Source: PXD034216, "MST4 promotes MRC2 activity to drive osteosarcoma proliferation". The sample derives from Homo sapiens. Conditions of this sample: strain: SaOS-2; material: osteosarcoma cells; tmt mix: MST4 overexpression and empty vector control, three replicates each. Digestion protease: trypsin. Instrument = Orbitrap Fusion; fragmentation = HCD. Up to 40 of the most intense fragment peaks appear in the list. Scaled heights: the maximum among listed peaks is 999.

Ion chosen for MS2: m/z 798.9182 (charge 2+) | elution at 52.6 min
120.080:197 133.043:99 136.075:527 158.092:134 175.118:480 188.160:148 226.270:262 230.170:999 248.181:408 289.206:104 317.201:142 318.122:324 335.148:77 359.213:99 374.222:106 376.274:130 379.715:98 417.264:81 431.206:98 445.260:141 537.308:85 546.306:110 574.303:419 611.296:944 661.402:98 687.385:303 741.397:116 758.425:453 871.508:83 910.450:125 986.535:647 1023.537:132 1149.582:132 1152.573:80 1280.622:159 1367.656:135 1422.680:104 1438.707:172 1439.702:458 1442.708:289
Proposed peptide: [+229.1629]-SGAELALDYLC[+57.0215]R (99%)
Mods: a TMT 6/10/11-plex tag on the N-terminus and carbamidomethylation on C11 | Chemical formula: C66[13C]4H114N17[15N]O22S | Monoisotopic mass: 1595.8180 Da | Explained intensity: 71%
Peak labels:
m/z 230.17: cleaved tag
m/z 611.30: y4
m/z 986.54: b8
m/z 136.08: imm Y
m/z 175.12: y1
m/z 758.43: b6
m/z 574.30: b4
m/z 318.12: y2-NH3
m/z 687.39: b5
m/z 1280.62: y11
m/z 317.20: b1
m/z 445.26: b3
m/z 158.09: y1-NH3
m/z 1023.54: y8
m/z 1149.58: b9
m/z 910.45: y7
m/z 546.31: a4
m/z 374.22: b2
m/z 289.21: a1
m/z 133.04: imm C(cam)
m/z 431.21: y3-NH3
m/z 871.51: b7
m/z 417.26: a3
m/z 1152.57: y9
m/z 335.15: y2